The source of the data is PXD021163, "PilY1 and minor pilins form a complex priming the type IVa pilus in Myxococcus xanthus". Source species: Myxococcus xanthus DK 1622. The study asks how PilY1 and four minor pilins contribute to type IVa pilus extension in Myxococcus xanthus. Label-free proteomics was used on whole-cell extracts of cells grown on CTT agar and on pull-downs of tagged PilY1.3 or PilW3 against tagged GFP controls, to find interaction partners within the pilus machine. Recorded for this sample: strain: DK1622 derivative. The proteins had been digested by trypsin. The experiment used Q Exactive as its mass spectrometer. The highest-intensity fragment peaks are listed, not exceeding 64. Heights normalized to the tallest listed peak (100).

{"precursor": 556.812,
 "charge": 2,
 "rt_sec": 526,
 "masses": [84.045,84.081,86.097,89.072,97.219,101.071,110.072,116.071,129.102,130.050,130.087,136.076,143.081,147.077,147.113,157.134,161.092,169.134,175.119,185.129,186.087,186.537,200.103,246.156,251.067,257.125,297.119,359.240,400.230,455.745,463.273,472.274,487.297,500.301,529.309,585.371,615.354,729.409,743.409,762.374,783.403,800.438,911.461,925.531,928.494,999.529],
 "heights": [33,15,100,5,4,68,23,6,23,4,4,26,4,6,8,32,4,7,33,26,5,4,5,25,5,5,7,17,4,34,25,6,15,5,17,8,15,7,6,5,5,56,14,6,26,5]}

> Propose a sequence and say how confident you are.
LAQGQQQLAR
Probability: 99%

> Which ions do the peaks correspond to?
Q-NH3 immonium 84.045
L/I immonium 86.097
Q immonium 101.071
a(2) 157.134
y(1) 175.119
b(2) 185.129
internal QG 186.087
internal AQ 200.103
y(2) 246.156
internal QQ 257.125
y(3) 359.240
y(4) 487.297
y(5) 615.354
y(6) 743.409
y(7)-NH3 783.403
y(7) 800.438
y(8)-NH3 911.461
y(8) 928.494
y(9) 999.529

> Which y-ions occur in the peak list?
y1, y2, y3, y4, y5, y6, y7, y8 and y9.